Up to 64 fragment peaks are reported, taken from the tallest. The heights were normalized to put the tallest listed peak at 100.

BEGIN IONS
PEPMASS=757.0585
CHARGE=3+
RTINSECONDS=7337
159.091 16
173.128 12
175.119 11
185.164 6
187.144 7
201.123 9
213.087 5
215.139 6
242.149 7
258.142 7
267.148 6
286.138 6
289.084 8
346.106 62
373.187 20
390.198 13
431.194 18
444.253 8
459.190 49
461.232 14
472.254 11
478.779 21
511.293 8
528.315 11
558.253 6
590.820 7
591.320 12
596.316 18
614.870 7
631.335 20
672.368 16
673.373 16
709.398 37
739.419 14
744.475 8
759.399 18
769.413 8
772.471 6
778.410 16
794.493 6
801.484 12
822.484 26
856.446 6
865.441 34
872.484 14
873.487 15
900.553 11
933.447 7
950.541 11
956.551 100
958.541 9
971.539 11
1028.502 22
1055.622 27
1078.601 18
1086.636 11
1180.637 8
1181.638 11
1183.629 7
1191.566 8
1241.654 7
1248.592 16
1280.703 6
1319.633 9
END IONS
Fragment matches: 390.198 = y(3) +NEK | 461.232 = y(4) +A | 631.335 = y(6) +GL | 778.410 = y(7) +F | 865.441 = y(8) +S | 1028.502 = y(9) +Y | 1191.566 = y(10) +Y | 1248.592 = y(11) +G | 1319.633 = y(12) +A | 596.316 = b(5) | 709.398 = b(6) +L | 822.484 = b(7) +I | 950.541 = b(8) +Q | 511.293 = b(9)²⁺ +A | 1078.601 = b(10) +G | 1241.654 = b(11) +Y | 258.142 = y(2)-H2O | 794.493 = a(7) | 242.149 = int(GLA)
Likeliest peptide: LRNPDLIQAGYYSFGLANEK (confidence 0.99)
Elemental formula: C103H157N27O31; Share of listed intensity explained: 31%; Bonds covered: 12 of 19; Species: Homo sapiens; Observed mass: 2268.154 Da; Order not fixed by the main ion series: L1-D5, G15-L16, N18-K20

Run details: Organisms in this study: Homo sapiens and Mus musculus. Digest: trypsin. Analysis was carried out on Q Exactive.